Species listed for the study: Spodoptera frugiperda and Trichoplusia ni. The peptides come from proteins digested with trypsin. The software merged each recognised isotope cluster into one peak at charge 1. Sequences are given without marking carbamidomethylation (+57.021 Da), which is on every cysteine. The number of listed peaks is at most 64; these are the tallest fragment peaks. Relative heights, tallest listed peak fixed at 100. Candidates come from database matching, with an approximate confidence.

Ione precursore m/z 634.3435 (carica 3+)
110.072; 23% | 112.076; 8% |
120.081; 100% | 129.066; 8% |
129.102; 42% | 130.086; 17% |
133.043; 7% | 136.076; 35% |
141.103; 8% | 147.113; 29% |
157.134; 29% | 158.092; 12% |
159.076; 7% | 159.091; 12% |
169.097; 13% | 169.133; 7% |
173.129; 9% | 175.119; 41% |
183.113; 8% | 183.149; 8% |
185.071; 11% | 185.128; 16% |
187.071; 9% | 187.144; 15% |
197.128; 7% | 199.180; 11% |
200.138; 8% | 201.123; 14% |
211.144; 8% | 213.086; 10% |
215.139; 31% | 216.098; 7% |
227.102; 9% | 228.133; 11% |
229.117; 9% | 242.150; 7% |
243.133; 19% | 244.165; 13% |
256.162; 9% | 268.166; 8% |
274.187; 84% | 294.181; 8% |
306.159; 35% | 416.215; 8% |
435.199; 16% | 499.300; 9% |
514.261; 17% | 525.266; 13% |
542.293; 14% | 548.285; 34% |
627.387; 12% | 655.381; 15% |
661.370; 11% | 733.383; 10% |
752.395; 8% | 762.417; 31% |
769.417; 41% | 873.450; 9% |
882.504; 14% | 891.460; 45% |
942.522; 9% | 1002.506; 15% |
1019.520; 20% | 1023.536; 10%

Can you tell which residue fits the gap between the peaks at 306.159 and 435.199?
The difference is 129.040, which corresponds to glutamate (E), residue mass 129.043.

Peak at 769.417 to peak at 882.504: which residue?
The residue mass of leucine or isoleucine (L/I) is 113.084, which matches the gap of 113.087.

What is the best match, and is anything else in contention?
KGIENLNIQETLLEMR
Match probability: 99%

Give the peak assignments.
[(175.12, "y1"), (306.16, "y2"), (435.20, "y3"), (548.29, "y4"), (661.37, "y5"), (762.42, "y6"), (891.46, "y7"), (1019.52, "y8"), (542.29, "b5"), (655.38, "b6"), (769.42, "b7"), (882.50, "b8"), (158.09, "y1-NH3"), (873.45, "y7-H2O"), (169.10, "b2-NH3"), (141.10, "b3-H2O 2+"), (525.27, "b5-NH3"), (752.40, "b7-NH3")]

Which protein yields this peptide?
protein-tyrosine-phosphatase (LOC118263451, A0A9R0EFY4, Spodoptera frugiperda), residues 250 to 265.